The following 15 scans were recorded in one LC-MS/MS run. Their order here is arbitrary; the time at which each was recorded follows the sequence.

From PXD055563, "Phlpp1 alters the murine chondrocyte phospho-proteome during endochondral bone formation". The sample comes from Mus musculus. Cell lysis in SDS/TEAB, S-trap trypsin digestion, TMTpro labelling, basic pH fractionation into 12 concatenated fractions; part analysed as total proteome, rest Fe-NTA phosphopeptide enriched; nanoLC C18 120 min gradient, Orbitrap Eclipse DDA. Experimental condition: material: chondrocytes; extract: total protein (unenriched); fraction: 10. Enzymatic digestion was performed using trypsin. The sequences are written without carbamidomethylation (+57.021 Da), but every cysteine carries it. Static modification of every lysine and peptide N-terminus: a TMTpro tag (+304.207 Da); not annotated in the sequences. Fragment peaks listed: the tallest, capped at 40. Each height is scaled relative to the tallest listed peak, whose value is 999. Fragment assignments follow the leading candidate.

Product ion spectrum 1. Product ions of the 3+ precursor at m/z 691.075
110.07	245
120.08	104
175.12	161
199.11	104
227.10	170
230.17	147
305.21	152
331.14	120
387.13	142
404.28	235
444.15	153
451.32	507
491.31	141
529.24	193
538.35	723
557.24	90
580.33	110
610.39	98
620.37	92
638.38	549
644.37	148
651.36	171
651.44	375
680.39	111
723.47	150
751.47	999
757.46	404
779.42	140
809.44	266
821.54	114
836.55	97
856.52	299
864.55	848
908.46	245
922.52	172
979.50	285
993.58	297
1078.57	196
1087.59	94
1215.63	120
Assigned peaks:
- 451.32: y1 +K
- 538.35: y2 +S
- 651.44: y3 +L
- 821.54: y5 +GL
- 404.28: b1 +V
- 491.31: b2 +S
- 638.38: b3 +F
- 751.47: b4 +L
- 864.55: b5 +I
- 620.37: b3-H2O
- 610.39: a3
- 723.47: a4
- 836.55: a5
- 199.11: PE-CO internal
- 227.10: PE internal
- 331.14: CGL internal
- 387.13: PEC internal
- 444.15: PECG internal
- 557.24: PECGL internal
- 120.08: F immonium
- 305.21: intact tag
Best hit: VSFLIPECGLLSK
Assignment confidence: confident, 99%
Probably co-isolated: SSTAQEAVHVIAGLLDR [z=3] - y1 175.12, b3 580.33, y6 644.37, b4 651.36, y7 757.46, b5 779.42, y8 856.52, b6 908.46, b7 979.50, y9 993.58, b8 1078.57, b9 1215.63
Eluted at 117.7 min

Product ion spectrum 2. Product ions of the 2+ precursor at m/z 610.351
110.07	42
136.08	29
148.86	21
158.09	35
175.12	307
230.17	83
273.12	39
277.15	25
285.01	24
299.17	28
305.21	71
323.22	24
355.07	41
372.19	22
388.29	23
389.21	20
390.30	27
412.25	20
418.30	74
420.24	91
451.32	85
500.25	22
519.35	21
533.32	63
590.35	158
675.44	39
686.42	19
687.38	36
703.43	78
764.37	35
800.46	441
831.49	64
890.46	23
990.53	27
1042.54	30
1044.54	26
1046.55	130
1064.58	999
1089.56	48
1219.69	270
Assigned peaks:
- 175.12: y1 +R
- 389.21: y3 +VD
- 687.38: y6 +GIQ
- 800.46: y7 +L
- 420.24: b1 +D
- 533.32: b2 +L
- 590.35: b3 +G
- 703.43: b4 +I
- 831.49: b5 +Q
- 158.09: y1-NH3
- 273.12: y2-NH3
- 372.19: y3-NH3
- 500.25: y4-NH3
- 675.44: a4
- 1219.69: precursor
- 299.17: GIQ internal
- 412.25: LGIQ internal
- 305.21: intact tag
Best hit: DLGIQVDR
Assignment confidence: confident, 99%
Eluted at 65.4 min

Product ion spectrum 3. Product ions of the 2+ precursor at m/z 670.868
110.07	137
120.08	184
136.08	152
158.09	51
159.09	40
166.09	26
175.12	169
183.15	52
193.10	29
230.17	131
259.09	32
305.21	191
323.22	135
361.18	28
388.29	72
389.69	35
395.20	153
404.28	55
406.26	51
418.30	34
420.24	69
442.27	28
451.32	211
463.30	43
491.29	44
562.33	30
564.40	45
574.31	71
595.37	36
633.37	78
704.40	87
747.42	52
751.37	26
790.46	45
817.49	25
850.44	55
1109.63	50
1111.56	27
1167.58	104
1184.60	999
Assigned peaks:
- 175.12: y1 +R
- 395.20: y3 +GY
- 850.44: y8
- 491.29: b1 +W
- 562.33: b2 +A
- 633.37: b3 +A
- 704.40: b4 +A
- 817.49: b5 +L
- 158.09: y1-NH3
- 463.30: a1
- 136.08: Y immonium
- 159.09: W immonium
- 305.21: intact tag
Best hit: WAAALEGYR
Assignment confidence: confident, 99%
Eluted at 89.0 min

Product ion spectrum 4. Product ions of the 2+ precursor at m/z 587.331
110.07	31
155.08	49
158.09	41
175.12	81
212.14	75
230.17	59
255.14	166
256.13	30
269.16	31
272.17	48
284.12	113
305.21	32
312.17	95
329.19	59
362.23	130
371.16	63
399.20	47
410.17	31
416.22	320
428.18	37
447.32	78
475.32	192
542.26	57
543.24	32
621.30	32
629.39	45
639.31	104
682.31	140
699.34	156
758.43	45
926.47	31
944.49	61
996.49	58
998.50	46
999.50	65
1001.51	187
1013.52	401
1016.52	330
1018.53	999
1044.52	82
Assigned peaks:
- 175.12: y1 +R
- 272.17: y2 +P
- 329.19: y3 +G
- 416.22: y4 +S
- 699.34: y7 +PGE
- 362.23: b1 +G
- 475.32: b2 +L
- 629.39: b4 +PG
- 758.43: b5 +E
- 158.09: y1-NH3
- 255.14: y2-NH3
- 312.17: y3-NH3
- 399.20: y4-NH3
- 682.31: y7-NH3
- 447.32: a2
- 284.12: PGE internal
- 371.16: PGES internal
- 428.18: PGESG internal
- 305.21: intact tag
Best hit: GLPGESGPR
Assignment confidence: confident, 99%
Eluted at 45.4 min

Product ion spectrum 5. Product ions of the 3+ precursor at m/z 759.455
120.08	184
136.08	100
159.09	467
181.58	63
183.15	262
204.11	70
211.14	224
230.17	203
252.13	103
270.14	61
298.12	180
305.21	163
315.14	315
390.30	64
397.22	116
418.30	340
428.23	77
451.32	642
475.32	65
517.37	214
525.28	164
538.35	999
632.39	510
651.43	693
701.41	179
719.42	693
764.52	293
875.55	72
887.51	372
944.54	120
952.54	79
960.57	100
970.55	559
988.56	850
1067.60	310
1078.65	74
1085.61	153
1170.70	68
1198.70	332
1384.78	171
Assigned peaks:
- 451.32: y1 +K
- 538.35: y2 +S
- 651.43: y3 +I
- 764.52: y4 +L
- 1078.65: y6 +WQ
- 418.30: b1 +L
- 517.37: b2 +V
- 632.39: b3 +D
- 719.42: b4 +S
- 887.51: b6 +PA
- 988.56: b7 +T
- 1085.61: b8 +P
- 1198.70: b9 +I
- 1384.78: b10 +W
- 875.55: y5-NH3
- 701.41: b4-H2O
- 970.55: b7-H2O
- 1067.60: b8-H2O
- 390.30: a1
- 960.57: a7
- 1170.70: a9
- 183.15: PI-CO internal
- 211.14: PI internal
- 252.13: PAT-H2O internal
- 270.14: PAT internal
- 315.14: WQ internal
- 397.22: PIW internal
- 428.23: IWQ internal
- 525.28: PIWQ internal
- 159.09: W immonium
- 305.21: intact tag
Best hit: LVDSPATPIWQLISK
Assignment confidence: confident, 99%
Eluted at 123.5 min

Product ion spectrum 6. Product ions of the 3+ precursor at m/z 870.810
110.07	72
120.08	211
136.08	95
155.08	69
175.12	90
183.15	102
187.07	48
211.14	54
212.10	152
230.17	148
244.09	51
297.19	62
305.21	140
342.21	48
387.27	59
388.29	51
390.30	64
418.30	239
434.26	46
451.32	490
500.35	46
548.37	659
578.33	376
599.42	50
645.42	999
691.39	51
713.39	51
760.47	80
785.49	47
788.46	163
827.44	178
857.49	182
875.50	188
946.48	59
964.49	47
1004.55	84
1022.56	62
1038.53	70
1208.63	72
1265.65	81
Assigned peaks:
- 451.32: y1 +K
- 548.37: y2 +P
- 645.42: y3 +P
- 418.30: b1 +L
- 578.33: b2 +C
- 788.46: b4 +PL
- 875.50: b5 +S
- 1022.56: b6 +F
- 1208.63: b8 +GE
- 1265.65: b9 +G
- 857.49: b5-H2O
- 1004.55: b6-H2O
- 390.30: a1
- 760.47: a4
- 183.15: PL-CO internal
- 187.07: GE internal
- 211.14: PL internal
- 244.09: GEG internal
- 120.08: F immonium
- 305.21: intact tag
Best hit: LCPLSFGEGVEFDPLPPK
Assignment confidence: confident, 99%
Eluted at 119.2 min

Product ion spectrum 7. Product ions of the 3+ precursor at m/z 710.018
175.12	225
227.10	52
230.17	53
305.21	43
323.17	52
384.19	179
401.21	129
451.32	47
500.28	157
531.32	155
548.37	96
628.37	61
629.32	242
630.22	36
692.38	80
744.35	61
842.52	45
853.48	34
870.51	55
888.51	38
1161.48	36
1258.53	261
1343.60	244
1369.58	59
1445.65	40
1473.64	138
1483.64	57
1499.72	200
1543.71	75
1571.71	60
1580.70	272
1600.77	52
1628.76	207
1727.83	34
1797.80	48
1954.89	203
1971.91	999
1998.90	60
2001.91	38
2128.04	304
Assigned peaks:
- 175.12: y1 +R
- 401.21: y3 +PE
- 500.28: y4 +V
- 629.32: y5 +E
- 744.35: y6 +D
- 1161.48: y9 +CQE
- 1258.53: y10 +P
- 1483.64: y12 +PQ
- 1580.70: y13 +P
- 870.51: b5
- 1499.72: b10
- 1628.76: b11 +E
- 1727.83: b12 +V
- 384.19: y3-NH3
- 1369.58: y11-NH3
- 531.32: b2-NH3
- 628.37: b3-NH3
- 853.48: b5-NH3
- 842.52: a5
- 1600.77: a11
- 2128.04: precursor
- 227.10: PE internal
- 323.17: PPQ internal
- 630.22: PCQED internal
- 305.21: intact tag
Best hit: SRPPQPCQEDEVPER
Assignment confidence: confident, 99%
Eluted at 37.5 min

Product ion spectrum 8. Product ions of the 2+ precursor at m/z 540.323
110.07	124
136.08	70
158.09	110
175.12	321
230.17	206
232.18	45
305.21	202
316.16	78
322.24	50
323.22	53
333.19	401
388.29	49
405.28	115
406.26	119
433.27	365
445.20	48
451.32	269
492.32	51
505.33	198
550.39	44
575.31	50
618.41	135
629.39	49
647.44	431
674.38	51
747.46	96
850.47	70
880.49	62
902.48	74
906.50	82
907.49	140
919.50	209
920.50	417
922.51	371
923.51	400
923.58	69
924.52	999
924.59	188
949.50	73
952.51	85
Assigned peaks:
- 175.12: y1 +R
- 333.19: y3 +GT
- 575.31: y5 +IE
- 674.38: y6 +V
- 406.26: b1 +T
- 505.33: b2 +V
- 618.41: b3 +I
- 747.46: b4 +E
- 158.09: y1-NH3
- 316.16: y3-NH3
- 445.20: y4-NH3
- 305.21: intact tag
Best hit: TVIEGTR
Assignment confidence: confident, 99%
Eluted at 41.9 min

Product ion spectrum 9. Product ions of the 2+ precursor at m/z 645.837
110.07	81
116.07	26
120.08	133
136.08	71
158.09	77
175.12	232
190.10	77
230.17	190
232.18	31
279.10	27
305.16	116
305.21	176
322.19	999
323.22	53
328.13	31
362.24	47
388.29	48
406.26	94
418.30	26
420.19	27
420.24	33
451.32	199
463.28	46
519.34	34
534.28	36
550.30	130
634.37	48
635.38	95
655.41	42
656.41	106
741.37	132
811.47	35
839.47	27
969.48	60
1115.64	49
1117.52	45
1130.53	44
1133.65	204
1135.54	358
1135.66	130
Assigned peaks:
- 175.12: y1 +R
- 322.19: y2 +F
- 550.30: y4 +LD
- 362.24: b1 +G
- 463.28: b2 +T
- 741.37: b4 +YD
- 969.48: b6 +LD
- 158.09: y1-NH3
- 305.16: y2-NH3
- 420.19: y3-NH3
- 279.10: YD internal
- 120.08: F immonium
- 136.08: Y immonium
- 305.21: intact tag
Best hit: GTYDLDFR
Assignment confidence: confident, 99%
Eluted at 73.6 min

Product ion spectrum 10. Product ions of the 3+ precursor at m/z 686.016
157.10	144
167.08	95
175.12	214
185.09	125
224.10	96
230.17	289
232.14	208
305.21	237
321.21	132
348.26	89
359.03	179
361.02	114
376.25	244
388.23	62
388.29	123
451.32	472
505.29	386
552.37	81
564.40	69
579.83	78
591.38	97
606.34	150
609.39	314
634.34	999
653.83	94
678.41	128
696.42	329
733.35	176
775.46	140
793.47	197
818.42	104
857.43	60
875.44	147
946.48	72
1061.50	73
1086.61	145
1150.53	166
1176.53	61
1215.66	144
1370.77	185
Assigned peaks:
- 451.32: y1 +K
- 552.37: y2 +T
- 609.39: y3 +G
- 696.42: y4 +S
- 793.47: y5 +P
- 376.25: b1 +A
- 505.29: b2 +E
- 634.34: b3 +E
- 818.42: b5 +PS
- 875.44: b6 +G
- 946.48: b7 +A
- 1061.50: b8 +D
- 1176.53: b9 +D
- 591.38: y3-H2O
- 678.41: y4-H2O
- 775.46: y5-H2O
- 388.23: y5-H2O^2
- 857.43: b6-H2O
- 348.26: a1
- 606.34: a3
- 157.10: PS-CO internal
- 167.08: PS-H2O internal
- 185.09: PS internal
- 305.21: intact tag
Best hit: AEEPSGADDSPSGTK
Assignment confidence: confident, 99%
Eluted at 42.2 min

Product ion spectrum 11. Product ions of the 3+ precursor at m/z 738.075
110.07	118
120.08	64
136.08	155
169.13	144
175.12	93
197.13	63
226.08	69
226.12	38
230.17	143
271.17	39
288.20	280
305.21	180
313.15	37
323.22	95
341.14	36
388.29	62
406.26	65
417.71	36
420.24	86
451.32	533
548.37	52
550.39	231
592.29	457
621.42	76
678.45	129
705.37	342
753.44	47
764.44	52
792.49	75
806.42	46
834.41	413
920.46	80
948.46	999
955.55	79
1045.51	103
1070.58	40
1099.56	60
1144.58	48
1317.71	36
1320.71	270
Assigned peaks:
- 451.32: y1 +K
- 550.39: y2 +V
- 621.42: y3 +A
- 678.45: y4 +G
- 792.49: y5 +N
- 955.55: y6 +Y
- 420.24: b1 +D
- 592.29: b3 +GD
- 705.37: b4 +L
- 834.41: b5 +E
- 948.46: b6 +N
- 1045.51: b7 +P
- 1144.58: b8 +V
- 806.42: a5
- 920.46: a6
- 169.13: PV-CO internal
- 197.13: PV internal
- 341.14: ENP internal
- 136.08: Y immonium
- 305.21: intact tag
Best hit: DGDLENPVLYNGAVK
Assignment confidence: confident, 99%
Eluted at 85.7 min

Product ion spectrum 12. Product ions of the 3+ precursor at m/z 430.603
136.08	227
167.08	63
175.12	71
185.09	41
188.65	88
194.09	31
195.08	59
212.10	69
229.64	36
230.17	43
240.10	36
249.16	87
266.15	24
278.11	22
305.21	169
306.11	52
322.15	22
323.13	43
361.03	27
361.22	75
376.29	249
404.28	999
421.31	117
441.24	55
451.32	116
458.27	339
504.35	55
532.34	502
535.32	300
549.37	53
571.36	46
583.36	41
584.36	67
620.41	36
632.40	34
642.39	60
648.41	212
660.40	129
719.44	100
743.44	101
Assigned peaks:
- 175.12: y1 +R
- 361.22: y3 +SV
- 458.27: y4 +P
- 229.64: y4^2
- 571.36: y5 +L
- 642.39: y6 +A
- 404.28: b1 +V
- 535.32: b2 +M
- 648.41: b3 +L
- 719.44: b4 +A
- 441.24: y4-NH3
- 376.29: a1
- 620.41: a3
- 167.08: PS-H2O internal
- 185.09: PS internal
- 305.21: intact tag
Best hit: VMLALPSVR
Assignment confidence: confident, 99%
Eluted at 99.3 min

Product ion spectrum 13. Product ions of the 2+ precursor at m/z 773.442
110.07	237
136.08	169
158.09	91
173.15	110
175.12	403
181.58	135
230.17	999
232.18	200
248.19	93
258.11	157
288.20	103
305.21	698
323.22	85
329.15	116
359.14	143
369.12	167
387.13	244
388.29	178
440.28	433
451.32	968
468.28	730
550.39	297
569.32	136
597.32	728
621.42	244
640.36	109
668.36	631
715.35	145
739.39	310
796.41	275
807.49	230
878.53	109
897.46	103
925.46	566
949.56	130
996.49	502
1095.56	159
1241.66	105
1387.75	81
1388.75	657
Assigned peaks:
- 451.32: y1 +K
- 550.39: y2 +V
- 621.42: y3 +A
- 807.49: y5 +GE
- 878.53: y6 +A
- 949.56: y7 +A
- 468.28: b1 +Y
- 597.32: b2 +E
- 668.36: b3 +A
- 739.39: b4 +A
- 796.41: b5 +G
- 925.46: b6 +E
- 996.49: b7 +A
- 1095.56: b8 +V
- 440.28: a1
- 569.32: a2
- 640.36: a3
- 897.46: a6
- 258.11: AGE internal
- 329.15: EAAG internal
- 136.08: Y immonium
- 305.21: intact tag
Best hit: YEAAGEAVK
Assignment confidence: confident, 99%
Eluted at 56.8 min

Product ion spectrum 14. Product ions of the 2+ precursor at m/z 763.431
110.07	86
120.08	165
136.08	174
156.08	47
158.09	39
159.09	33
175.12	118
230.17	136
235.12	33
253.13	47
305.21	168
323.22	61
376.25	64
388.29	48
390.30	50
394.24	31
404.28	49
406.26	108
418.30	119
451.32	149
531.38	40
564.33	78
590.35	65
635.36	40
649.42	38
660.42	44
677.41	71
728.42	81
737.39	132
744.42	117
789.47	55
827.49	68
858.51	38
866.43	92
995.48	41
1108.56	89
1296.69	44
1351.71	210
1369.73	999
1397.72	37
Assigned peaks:
- 175.12: y1 +R
- 737.39: y7
- 866.43: y8 +E
- 995.48: y9 +E
- 1108.56: y10 +L
- 418.30: b1 +L
- 531.38: b2 +L
- 660.42: b3 +E
- 789.47: b4 +E
- 158.09: y1-NH3
- 390.30: a1
- 120.08: F immonium
- 305.21: intact tag
Best hit: LLEEAGSLFSR
Assignment confidence: confident, 99%
Eluted at 111.6 min

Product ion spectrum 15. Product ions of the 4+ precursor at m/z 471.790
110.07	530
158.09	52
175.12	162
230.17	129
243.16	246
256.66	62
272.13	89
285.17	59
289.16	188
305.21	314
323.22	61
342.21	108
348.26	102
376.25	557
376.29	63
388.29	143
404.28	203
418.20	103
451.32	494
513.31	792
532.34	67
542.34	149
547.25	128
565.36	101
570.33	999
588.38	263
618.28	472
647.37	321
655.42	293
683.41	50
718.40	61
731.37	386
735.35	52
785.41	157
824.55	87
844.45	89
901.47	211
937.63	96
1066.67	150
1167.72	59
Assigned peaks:
- 451.32: y1 +K
- 588.38: y2 +H
- 824.55: b2 +KS
- 937.63: b3 +L
- 1066.67: b4 +E
- 1167.72: b5 +T
- 110.07: H immonium
- 305.21: intact tag
Best hit: KSLETEHK
Assignment confidence: confident, 99%
Probably co-isolated: AHGLLAEENR [z=3] - y1 175.12, y2 289.16, y3 418.20, b2 513.31, y4 547.25, b3 570.33, y5 618.28, b4 683.41, y6 731.37, y7 844.45, y8 901.47
Eluted at 43.2 min